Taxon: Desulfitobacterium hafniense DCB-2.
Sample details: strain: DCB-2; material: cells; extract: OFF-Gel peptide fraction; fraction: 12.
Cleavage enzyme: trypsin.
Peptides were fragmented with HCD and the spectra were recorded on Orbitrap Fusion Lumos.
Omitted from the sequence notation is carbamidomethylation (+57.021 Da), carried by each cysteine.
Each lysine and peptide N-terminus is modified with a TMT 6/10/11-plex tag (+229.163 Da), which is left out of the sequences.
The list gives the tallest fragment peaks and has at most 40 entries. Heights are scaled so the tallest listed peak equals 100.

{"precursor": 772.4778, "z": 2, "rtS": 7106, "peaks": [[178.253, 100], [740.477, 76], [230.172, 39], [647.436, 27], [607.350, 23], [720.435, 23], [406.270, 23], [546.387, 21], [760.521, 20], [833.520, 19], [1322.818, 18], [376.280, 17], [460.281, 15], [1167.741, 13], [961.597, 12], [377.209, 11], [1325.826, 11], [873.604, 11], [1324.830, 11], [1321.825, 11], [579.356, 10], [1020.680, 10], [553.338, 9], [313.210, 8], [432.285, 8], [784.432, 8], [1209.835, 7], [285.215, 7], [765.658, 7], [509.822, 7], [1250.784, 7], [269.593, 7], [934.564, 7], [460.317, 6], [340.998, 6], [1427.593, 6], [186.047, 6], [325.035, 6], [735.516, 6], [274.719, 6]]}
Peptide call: M[+15.9949]FFLLTGLK
Posterior probability: 0.99
Other candidates: n/a
Chemical formula: C69[13C]8H124N12[15N]2O16S | Monoisotopic mass: 1542.9250 Da | Bond coverage: 7 of 8 | From protein: Prokaryotic membrane lipoprotein lipid attachment site profile (Dhaf_3190, B8G1F8) | Organism: Desulfitobacterium hafniense | Residues whose order the peaks leave open: G7-L8
Fragment assignments:
mz,ion
740.48,parent-CH4SO++
230.17,whole tag
647.44,y4
607.35,b3-CH4SO
720.44,b4-CH4SO
546.39,y3
760.52,y5
833.52,b5-CH4SO
376.28,y1
460.28,b2-CH4SO
1167.74,y8
377.21,b1
873.60,y6
1020.68,y7
784.43,b4
934.56,b6-CH4SO